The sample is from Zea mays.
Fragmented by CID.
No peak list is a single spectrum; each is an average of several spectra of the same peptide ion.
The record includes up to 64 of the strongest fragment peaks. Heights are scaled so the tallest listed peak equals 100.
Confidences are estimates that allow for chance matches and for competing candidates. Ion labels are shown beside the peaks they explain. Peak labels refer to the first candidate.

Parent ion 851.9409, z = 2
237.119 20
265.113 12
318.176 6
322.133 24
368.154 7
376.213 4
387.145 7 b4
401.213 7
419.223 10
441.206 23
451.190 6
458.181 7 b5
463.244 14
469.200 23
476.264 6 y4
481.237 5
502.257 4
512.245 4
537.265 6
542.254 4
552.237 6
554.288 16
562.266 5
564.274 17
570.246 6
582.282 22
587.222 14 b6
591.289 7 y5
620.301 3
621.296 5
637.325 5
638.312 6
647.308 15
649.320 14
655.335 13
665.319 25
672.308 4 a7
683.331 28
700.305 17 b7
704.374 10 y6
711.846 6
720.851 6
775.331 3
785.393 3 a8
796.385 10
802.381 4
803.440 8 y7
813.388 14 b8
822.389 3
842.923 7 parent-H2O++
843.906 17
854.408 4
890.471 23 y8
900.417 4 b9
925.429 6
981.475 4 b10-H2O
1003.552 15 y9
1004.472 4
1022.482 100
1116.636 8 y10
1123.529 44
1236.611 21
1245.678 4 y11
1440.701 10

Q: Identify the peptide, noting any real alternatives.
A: PSSDAELLSVIDSEIK
Est. probability: 99%
Other possibilities: n/a

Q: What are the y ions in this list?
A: y4, y5, y6, y7, y8, y9, y10 and y11.

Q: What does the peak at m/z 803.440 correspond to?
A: Ion: y7. m/z: 803.440. Corresponds to the last 7 residues (VIDSEIK), charge 1+.